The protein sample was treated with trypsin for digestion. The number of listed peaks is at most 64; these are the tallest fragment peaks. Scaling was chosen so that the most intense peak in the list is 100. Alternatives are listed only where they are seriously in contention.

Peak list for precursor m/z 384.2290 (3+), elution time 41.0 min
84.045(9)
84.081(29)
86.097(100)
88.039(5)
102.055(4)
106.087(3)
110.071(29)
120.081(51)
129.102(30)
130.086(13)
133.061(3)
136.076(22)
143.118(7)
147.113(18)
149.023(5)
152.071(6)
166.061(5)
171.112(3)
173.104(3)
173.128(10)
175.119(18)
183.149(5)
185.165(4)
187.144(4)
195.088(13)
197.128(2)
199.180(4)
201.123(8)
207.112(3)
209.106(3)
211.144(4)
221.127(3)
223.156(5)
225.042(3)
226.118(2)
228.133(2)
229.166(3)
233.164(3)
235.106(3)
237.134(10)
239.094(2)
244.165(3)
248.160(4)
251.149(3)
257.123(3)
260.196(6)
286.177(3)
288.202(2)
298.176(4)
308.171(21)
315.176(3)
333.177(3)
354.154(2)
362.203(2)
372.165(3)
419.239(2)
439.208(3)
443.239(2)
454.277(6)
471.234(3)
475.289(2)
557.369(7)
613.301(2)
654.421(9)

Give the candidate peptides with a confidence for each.
VHAYLIGHLK
Chance of being right: 0.99
Competing matches: -

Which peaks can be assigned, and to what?
86.097: imm(L/I)
129.102: y1-18
110.071: imm(H)
84.081: imm(K-17)
136.076: imm(Y)
308.171: b3
147.113: y1
195.088: int(GH)
130.086: y1-17
237.134: b2
143.118: int(IG-28)
260.196: y2
454.277: y4
223.156: int(HL-28)
171.112: int(IG)
207.112: int(AY-28)
471.234: b4
251.149: int(HL)
372.165: int(HAY)
235.106: int(AY)
443.239: a4

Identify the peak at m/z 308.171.
m/z 308.171 corresponds to b3, i.e. the first 3 residues (VHA), charge 1+.

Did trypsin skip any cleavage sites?
No missed cleavages.